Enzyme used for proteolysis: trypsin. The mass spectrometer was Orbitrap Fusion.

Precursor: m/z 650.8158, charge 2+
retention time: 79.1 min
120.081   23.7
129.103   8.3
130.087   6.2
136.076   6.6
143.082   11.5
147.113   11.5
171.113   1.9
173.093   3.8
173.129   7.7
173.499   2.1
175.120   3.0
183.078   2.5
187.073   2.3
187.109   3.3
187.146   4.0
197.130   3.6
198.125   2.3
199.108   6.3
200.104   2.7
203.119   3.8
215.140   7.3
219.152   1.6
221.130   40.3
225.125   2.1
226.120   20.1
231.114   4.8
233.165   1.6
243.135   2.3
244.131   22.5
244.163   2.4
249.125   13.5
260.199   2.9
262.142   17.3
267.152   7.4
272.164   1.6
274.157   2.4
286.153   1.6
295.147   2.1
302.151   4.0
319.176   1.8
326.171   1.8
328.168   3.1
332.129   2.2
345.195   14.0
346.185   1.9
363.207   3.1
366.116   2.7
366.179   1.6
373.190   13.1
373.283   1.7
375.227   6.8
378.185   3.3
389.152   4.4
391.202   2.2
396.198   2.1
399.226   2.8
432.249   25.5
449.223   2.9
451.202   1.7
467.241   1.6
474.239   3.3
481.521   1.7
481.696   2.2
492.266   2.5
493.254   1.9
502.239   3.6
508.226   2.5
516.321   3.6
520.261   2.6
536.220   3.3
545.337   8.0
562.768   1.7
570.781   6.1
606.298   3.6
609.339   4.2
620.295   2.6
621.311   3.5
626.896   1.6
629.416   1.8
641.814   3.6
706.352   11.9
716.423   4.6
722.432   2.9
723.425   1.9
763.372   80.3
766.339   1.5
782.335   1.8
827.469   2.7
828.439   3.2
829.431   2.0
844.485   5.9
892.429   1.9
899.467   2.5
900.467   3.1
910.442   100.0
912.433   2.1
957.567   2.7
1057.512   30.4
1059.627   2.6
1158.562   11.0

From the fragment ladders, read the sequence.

With a charge of 2+, the precursor at m/z 650.8158 amounts to 1299.617 Da as a neutral molecule.

The y ladder begins at 19.018 (water plus a proton) and is read from the C-terminus:
y1 147.113: +128.095 = K
y2 262.142: +115.029 = D
y3 375.227: +113.085 = L/I
y4 432.249: +57.022 = G
y5 545.337: +113.088 = L/I
y6 706.352: +161.015 = C(+58.01)
y7 763.372: +57.020 = G
y8 910.442: +147.070 = F
y9 1057.512: +147.070 = F
y10 1158.562: +101.050 = T
MH+ exceeds the last y ion by 142.06, corresponding to tentatively A + A

b series (read from the N-terminus; start 1.007, a proton):
b2 143.082: +142.075 = tentatively A + A
b3 244.131: +101.049 = T
b4 391.202: +147.071 = F

Result: {142.075}TFFGC(cm)LGLDK, incomplete where a mass is shown. Leu and Ile weigh the same, so both are written L.

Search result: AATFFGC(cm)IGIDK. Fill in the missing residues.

The gap of 142.075 is AA, calculated 142.074.
Peptide mass: 1299.617 Da (calculated).

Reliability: 99%
Fragment assignments:
y1	147.113
y2	262.142
y3	375.227
y4	432.249
y5	545.337
y6	706.352
y7	763.372
y8	910.442
y9	1057.512
y10	1158.562
b2	143.082
b3	244.131
b4	391.202
y1-H2O	129.103
y1-NH3	130.087
y8-H2O	892.429
y10-H2O²⁺	570.781
y11-H2O²⁺	606.298
b3-H2O	226.120
b4-H2O	373.190
b5-H2O	520.261
a4	363.207
precursor-H2O²⁺	641.814
internal-IG	171.113
internal-AT	173.093
internal-TF-CO	221.130
internal-TF-H2O	231.114
internal-TF	249.125
internal-FF-CO	267.152
internal-FF	295.147
internal-GC(cm)I	332.129
internal-FGC(cm)	366.116
internal-TFF-H2O	378.185
internal-GC(cm)IG	389.152
internal-TFF	396.198
internal-IGID	399.226
imm(F)	120.081